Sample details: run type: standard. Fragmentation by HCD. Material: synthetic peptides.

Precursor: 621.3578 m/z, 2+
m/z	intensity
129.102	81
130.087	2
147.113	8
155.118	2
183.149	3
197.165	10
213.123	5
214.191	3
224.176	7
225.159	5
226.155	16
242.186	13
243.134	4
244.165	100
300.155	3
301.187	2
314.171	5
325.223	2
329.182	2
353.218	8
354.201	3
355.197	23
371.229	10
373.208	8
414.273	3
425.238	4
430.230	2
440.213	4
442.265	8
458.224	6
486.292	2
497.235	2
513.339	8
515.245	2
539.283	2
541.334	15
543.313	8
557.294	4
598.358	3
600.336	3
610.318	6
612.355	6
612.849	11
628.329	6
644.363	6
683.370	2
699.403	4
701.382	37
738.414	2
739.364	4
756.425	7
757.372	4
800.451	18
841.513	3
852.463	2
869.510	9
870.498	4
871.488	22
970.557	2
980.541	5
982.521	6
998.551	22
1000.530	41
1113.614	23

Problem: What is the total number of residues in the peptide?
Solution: It contains 12 residues.

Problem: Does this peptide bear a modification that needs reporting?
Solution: No reportable modification.

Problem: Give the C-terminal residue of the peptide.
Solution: Lysine (K).

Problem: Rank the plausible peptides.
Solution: KLEAVGTGIEPK
Match probability: 99%

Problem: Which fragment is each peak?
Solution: y1 +K at 147.113, y2 +P at 244.165, y3 +E at 373.208, y4 +I at 486.292, y5 +G at 543.313, y6 +T at 644.363, y7 +G at 701.382, y8 +V at 800.451, y9 +A at 871.488, y10 +E at 1000.530, y11 +L at 1113.614, b2 +KL at 242.186, b3 +E at 371.229, b4 +A at 442.265, b5 +V at 541.334, b6 +G at 598.358, b7 +T at 699.403, b8 +G at 756.425, b9 +I at 869.510, b10 +E at 998.551, y1-H2O at 129.102, y1-NH3 at 130.087, y2-H2O at 226.155, y3-H2O at 355.197, y6-NH3^2 at 314.171, y7-H2O at 683.370, y10-H2O at 982.521, b2-H2O at 224.176, b2-NH3 at 225.159, b3-H2O at 353.218, b3-NH3 at 354.201, b4-NH3 at 425.238, b8-H2O at 738.414, b10-H2O at 980.541, a2 at 214.191, a4 at 414.273, a5 at 513.339, a9 at 841.513, a10 at 970.557, p-H2O^2 at 612.355, p-NH3^2 at 612.849, internal LE at 243.134, internal EAV at 300.155, internal AVGT at 329.182

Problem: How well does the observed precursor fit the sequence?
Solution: The expected m/z is 621.3586, making the error -1.3 ppm.

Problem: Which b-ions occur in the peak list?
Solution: b2, b3, b4, b5, b6, b7, b8, b9 and b10.

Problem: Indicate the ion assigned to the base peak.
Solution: Ion y2 is the peak at m/z 244.165: the last 2 residues (PK), charge 1+.

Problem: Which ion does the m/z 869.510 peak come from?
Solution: m/z 869.510 is assigned as b9, that is, the first 9 residues (KLEAVGTGI), charge 1+.